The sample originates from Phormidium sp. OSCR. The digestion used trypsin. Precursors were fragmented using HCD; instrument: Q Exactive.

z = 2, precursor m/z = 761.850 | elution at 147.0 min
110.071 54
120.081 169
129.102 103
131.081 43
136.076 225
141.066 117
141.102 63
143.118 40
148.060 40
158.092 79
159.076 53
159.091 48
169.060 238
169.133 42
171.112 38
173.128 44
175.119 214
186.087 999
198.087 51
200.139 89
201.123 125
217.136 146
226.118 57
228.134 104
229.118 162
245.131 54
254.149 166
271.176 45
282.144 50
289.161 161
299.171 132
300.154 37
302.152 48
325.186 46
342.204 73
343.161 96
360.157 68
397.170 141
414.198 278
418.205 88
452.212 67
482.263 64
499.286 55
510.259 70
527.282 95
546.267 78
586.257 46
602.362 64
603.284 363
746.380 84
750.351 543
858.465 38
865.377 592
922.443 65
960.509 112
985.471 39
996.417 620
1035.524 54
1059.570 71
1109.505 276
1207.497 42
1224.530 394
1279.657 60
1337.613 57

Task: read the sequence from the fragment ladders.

Precursor m/z 761.850, charge 2+, neutral mass 1521.685 Da.

y series | from C-terminus | start H2O + H+ (19.018):
y1 175.119: +156.101 = R
y2 289.161: +114.042 = N
y3 418.205: +129.044 = E
y4 546.267: +128.062 = Q
y5 603.284: +57.017 = G
y6 750.351: +147.067 = F
y7 865.377: +115.026 = D
y8 996.417: +131.040 = M
y9 1109.505: +113.088 = L/I
y10 1224.530: +115.025 = D
y11 1337.613: +113.083 = L/I
Beyond the last y ion, up to the whole peptide (MH+): 185.08 = a gap consistent with A + N, or G + Q

For the b series, read from the N-terminus and start from a proton (1.007):
b2 186.087: +185.080 = a gap consistent with A + N, or G + Q
b3 299.171: +113.084 = L/I
b4 414.198: +115.027 = D
b5 527.282: +113.084 = L/I

Sequence with mass gaps: <185.080>LDLMDFGQENR. L stands for leucine or isoleucine, which have the same mass.

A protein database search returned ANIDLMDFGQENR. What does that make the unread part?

Gap 185.080 -> AN (185.080)
Peptide mass: 1521.688 Da (calculated).

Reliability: confident
Ion assignments: y1 = 175.119 | y2 = 289.161 | y3 = 418.205 | y4 = 546.267 | y5 = 603.284 | y6 = 750.351 | y7 = 865.377 | y8 = 996.417 | y9 = 1109.505 | y10 = 1224.530 | y11 = 1337.613 | b2 = 186.087 | b3 = 299.171 | b4 = 414.198 | b5 = 527.282 | y5-NH3 = 586.257 | y10-NH3 = 1207.497 | b2-NH3 = 169.060 | b3-NH3 = 282.144 | b4-NH3 = 397.170 | b5-NH3 = 510.259 | a2 = 158.092 | a3 = 271.176 | a5 = 499.286 | internal-NI-CO = 200.139 | internal-ID-CO = 201.123 | internal-LM-CO = 217.136 | internal-NI = 228.134 | internal-ID = 229.118 | internal-LM = 245.131 | internal-IDL = 342.204 | internal-NID = 343.161 | internal-DLM = 360.157 | imm F = 120.081